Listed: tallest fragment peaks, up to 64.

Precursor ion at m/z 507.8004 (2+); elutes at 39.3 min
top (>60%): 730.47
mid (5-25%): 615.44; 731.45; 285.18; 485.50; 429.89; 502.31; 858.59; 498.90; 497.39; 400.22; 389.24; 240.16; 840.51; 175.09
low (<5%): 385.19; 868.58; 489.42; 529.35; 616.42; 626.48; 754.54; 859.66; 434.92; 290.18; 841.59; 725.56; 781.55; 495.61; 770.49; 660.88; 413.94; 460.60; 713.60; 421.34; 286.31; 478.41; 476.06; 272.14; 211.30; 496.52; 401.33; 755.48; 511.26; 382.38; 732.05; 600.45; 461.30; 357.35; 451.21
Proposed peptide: (+57.02)-VKDIIVDR
Conf.: 80%
Measured neutral mass: 1013.586 Da
Fragment assignments: 175.09: y1; 290.18: y2; 389.24: y3; 502.31: y4; 615.44: y5; 730.47: y6; 858.59: y7; 429.89: y7++; 285.18: b2; 400.22: b3; 626.48: b5; 498.90: parent-H2O++; 401.33: b3 iso1; 616.42: y5 iso1; 731.45: y6 iso1; 859.66: y7 iso1

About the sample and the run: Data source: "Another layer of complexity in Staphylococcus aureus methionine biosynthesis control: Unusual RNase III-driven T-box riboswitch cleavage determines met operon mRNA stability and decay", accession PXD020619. Organism of origin: Staphylococcus aureus subsp. aureus str. Newman. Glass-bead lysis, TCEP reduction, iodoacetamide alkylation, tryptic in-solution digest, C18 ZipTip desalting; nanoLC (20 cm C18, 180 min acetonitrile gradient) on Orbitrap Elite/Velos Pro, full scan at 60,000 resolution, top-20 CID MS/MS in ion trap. The digestion used trypsin. Fragmentation by CID. Fragment m/z values are accurate only to about 0.5.